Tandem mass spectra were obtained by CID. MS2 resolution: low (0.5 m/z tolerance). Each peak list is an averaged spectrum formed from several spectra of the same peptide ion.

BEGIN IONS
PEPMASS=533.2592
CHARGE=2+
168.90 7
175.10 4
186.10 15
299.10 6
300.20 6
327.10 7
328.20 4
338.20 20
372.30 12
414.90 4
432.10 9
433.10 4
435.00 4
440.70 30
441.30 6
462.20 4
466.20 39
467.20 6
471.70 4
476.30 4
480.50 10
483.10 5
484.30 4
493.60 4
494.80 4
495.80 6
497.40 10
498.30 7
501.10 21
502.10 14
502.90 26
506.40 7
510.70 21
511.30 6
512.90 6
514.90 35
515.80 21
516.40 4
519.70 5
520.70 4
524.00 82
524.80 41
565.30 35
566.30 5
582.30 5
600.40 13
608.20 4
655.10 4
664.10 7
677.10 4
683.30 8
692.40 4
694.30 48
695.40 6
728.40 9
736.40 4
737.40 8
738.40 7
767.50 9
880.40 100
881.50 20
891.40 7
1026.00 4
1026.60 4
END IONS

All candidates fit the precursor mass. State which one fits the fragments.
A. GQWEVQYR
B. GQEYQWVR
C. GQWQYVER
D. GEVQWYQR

Candidate A: GQWEVQYR. Count the b and y ions that match: 13 for A, 5 for B, 8 for C and 6 for D.

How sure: 99%
Interpreted peaks: 175.10 is y(1), 338.20 is y(2), 466.20 is y(3), 565.30 is y(4), 694.30 is y(5), 880.40 is y(6), 440.70 is y(6)++, 186.10 is b(2), 372.30 is b(3), 501.10 is b(4), 600.40 is b(5), 728.40 is b(6), 891.40 is b(7), 582.30 is b(5)-H2O, 524.00 is p-H2O++, 467.20 is y(3) 13C, 566.30 is y(4) 13C, 695.40 is y(5) 13C, 881.50 is y(6) 13C